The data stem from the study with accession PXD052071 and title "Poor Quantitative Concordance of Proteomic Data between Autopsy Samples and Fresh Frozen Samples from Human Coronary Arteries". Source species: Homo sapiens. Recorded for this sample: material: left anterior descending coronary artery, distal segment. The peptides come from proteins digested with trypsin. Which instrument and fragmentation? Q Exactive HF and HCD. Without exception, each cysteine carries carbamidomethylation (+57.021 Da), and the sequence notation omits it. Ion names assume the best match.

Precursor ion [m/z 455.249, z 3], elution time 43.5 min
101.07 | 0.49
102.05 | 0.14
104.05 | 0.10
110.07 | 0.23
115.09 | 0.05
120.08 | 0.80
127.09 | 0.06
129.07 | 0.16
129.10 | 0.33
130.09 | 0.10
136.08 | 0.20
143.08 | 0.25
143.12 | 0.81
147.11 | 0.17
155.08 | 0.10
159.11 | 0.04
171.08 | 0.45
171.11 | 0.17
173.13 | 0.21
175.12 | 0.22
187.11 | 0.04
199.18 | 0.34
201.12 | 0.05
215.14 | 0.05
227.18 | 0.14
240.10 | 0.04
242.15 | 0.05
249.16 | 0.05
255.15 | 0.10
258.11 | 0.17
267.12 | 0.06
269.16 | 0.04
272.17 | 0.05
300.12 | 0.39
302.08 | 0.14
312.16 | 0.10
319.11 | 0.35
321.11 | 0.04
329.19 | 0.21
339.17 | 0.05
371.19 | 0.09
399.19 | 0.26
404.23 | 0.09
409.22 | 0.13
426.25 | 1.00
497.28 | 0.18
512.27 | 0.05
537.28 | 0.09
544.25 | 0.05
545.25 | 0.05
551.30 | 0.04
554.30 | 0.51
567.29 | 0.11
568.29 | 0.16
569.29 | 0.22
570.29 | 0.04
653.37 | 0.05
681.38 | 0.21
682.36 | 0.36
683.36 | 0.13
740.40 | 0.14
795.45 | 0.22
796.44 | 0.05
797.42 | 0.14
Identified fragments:
- y1, 175.12
- y2, 272.17
- y3, 329.19
- y4, 426.25
- y5, 554.30
- y8, 795.45
- b2, 171.11
- b6, 569.29
- b7, 682.36
- y2-NH3, 255.15
- y3-NH3, 312.16
- y4-NH3, 409.22
- y5-NH3, 537.28
- a2, 143.12
- internal LGA, 242.15
- internal P[+15.9949]GE, 300.12
- internal P[+15.9949]GEV, 399.19
- internal P[+15.9949]GEVL, 512.27
- imm. Q, 101.07
- imm. E, 102.05
Proposed sequence: GLP[+15.9949]GEVLGAQPGPR, 70%
Precursor neutral mass: 1362.725 Da